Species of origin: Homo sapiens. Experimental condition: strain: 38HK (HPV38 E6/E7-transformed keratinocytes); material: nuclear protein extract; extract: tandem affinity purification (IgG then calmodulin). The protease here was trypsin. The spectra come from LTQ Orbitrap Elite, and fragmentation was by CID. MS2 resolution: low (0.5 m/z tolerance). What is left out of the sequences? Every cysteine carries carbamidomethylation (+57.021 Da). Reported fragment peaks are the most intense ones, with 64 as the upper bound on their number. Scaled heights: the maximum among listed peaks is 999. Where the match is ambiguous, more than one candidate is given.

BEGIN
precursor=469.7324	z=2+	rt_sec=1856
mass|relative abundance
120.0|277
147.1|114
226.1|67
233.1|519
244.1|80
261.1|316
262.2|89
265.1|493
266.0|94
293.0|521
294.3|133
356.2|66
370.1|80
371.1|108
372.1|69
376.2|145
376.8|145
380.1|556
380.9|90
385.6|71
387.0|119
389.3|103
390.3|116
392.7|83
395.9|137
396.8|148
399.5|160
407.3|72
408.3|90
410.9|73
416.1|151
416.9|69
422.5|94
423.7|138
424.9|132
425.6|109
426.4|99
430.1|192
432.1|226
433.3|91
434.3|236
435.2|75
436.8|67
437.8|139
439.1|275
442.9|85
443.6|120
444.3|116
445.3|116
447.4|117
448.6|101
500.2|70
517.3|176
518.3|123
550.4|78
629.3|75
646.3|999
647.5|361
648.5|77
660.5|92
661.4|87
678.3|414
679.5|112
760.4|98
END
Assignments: y1+ +K = 147.1, y2+ +N = 261.1, y3+ +K = 389.3, b4+ = 550.4, b5+ +K = 678.3, y2-NH3+ = 244.1, y4-H2O+ = 500.2, y5-H2O+ = 629.3, b5+ iso1 = 679.5
First choice: QYEEKNK
ID confidence: 95%
Monoisotopic mass: 937.4505 Da | Precursor error: -0.3 ppm | Species: Homo sapiens | Observed mass: 937.450 Da | Stretches of unproven order: Q1-E4